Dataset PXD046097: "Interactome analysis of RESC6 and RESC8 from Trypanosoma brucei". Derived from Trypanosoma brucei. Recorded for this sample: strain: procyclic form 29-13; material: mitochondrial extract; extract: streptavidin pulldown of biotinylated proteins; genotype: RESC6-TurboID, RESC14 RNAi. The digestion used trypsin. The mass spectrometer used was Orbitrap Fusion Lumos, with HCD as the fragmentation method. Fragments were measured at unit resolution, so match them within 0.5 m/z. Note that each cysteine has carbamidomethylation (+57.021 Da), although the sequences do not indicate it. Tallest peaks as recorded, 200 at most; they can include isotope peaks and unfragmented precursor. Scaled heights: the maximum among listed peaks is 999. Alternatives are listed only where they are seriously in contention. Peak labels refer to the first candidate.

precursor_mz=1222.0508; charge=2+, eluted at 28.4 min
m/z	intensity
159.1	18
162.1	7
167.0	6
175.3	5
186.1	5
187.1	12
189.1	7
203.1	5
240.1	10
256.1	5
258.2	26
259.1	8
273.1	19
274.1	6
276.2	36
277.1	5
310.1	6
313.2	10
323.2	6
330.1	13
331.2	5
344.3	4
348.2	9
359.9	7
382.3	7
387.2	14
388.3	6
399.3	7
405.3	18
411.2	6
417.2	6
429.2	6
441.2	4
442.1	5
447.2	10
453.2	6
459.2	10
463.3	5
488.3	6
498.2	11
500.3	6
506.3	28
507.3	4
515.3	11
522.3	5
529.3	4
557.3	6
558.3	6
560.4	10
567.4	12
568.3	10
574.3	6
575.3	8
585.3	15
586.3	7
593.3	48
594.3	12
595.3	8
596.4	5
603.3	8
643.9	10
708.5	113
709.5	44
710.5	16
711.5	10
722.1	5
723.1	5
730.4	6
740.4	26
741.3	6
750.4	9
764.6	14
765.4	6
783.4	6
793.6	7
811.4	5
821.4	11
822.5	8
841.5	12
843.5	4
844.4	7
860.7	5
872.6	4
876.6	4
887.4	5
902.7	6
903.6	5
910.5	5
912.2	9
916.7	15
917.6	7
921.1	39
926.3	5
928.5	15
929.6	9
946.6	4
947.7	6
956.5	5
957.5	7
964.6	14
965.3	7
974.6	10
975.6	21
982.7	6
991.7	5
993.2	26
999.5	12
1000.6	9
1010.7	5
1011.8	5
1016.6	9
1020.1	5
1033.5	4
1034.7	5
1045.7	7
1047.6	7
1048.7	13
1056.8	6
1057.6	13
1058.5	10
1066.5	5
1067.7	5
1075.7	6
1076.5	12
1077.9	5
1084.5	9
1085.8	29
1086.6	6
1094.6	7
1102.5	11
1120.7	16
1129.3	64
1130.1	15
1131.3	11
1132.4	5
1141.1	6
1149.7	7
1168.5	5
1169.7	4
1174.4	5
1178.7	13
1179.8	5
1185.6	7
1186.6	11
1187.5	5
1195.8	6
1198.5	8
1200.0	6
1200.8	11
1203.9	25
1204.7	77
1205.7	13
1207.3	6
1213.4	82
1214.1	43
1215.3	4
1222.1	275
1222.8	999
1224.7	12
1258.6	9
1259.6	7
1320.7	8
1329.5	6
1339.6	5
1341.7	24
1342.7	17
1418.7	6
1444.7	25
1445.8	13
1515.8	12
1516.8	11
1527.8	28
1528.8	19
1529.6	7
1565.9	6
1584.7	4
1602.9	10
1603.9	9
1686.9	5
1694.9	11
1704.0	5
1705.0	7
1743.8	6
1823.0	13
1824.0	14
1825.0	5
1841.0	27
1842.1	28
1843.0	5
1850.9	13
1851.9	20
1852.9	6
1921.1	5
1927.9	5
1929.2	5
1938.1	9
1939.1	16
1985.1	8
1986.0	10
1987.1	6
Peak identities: 159.1 is a2, 187.1 is b2, 256.1 is b3-18, 258.2 is y2-18, 276.2 is y2, 313.2 is b4-18, 387.2 is y3-18, 405.3 is y3, 441.2 is b5-18, 459.2 is b5, 498.2 is b6-18, 506.3 is y4, 507.3 is y4+i, 585.3 is b7-18, 586.3 is b7-18+i, 593.3 is y5, 594.3 is y5+i, 603.3 is b7, 740.4 is y6, 741.3 is y6+i, 764.6 is y14(2+), 783.4 is b9-18, 841.5 is y7, 910.5 is y8-18, 921.1 is y17(2+), 928.5 is y8, 929.6 is y8+i, 964.6 is y18(2+), 993.2 is y19(2+), 999.5 is y9, 1000.6 is y9+i, 1084.5 is b12-18, 1085.8 is y21(2+), 1102.5 is b12, 1129.3 is y22(2+), 1178.7 is y23(2+), 1185.6 is y11, 1213.4 is prec-18(2+), 1258.6 is b13, 1259.6 is b13+i, 1341.7 is y12, 1342.7 is y12+i, 1444.7 is b15, 1445.8 is b15+i, 1515.8 is b16, 1516.8 is b16+i, 1527.8 is y14, 1528.8 is y14+i, 1584.7 is b17-18, 1602.9 is b17, 1603.9 is b17+i, 1704.0 is b18, 1743.8 is y16, 1841.0 is y17, 1842.1 is y17+i, 1850.9 is b19, 1927.9 is y18, 1938.1 is b20
Best hit: SVSGQGSPTDADRGEASTFSTEEK
Certainty: 99%
Chemical formula: C98H155N29O44; Cleavages seen: 18 of 23; Protein match: RNA helicase (Tb08.10J17.450, Q581A3); Location: 217-240; Taxon: Trypanosoma brucei; Residues the ladder does not order: G4-Q5, T9-D10, A11-D12, G14-E15, E23-K24